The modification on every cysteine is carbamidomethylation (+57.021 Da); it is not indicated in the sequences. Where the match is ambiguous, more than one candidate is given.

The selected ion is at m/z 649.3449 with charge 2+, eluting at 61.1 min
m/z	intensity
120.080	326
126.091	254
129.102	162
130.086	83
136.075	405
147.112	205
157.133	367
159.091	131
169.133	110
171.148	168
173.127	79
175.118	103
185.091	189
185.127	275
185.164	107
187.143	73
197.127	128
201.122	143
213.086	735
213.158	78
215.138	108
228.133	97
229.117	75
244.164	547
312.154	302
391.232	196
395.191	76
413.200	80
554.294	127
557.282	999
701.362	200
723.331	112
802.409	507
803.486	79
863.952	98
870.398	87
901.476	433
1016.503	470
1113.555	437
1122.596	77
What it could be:
1) IAPDVTFYFPK: near certain
PTMs: none
Formula: C65H92N12O16
Calculated monoisotopic mass: 1296.6754 Da
Measured neutral mass: 1296.675 Da
Peak annotations: 120.08 = imm(F), 129.10 = y1-H2O, 130.09 = y1-NH3, 136.08 = imm(Y), 147.11 = y1, 157.13 = a2, 173.13 = int VT-CO, 185.09 = int PD-CO, 185.13 = b2, 201.12 = int VT, 213.09 = int PD, 244.16 = y2, 312.15 = int PDV, 391.23 = y3, 413.20 = int PDVT, 554.29 = y4, 557.28 = y9²⁺, 701.36 = y5, 723.33 = int PDVTFY, 802.41 = y6, 901.48 = y7, 1016.50 = y8, 1113.56 = y9

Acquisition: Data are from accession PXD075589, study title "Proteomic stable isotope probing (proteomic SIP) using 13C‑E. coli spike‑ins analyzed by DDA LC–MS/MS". Benchmarking of proteomic stable isotope probing: peptides from E. coli grown with defined 13C enrichment (2%, 5%, 50%) were spiked into mouse fecal microbiome peptides at 10:1 or 100:1 ratios, in triplicate. The aim was to assess detection and atom% quantification of labeled peptides in a complex community background. The sample: organism: mouse gut microbiome with Escherichia coli spike-in; material: feces peptides spiked with E. coli peptides; treatment: 13C-labeled E. coli peptide spike-in; dose: 50 atom% 13C. The protease here was trypsin. The mass spectrometer used was Orbitrap Fusion, with HCD as the fragmentation method.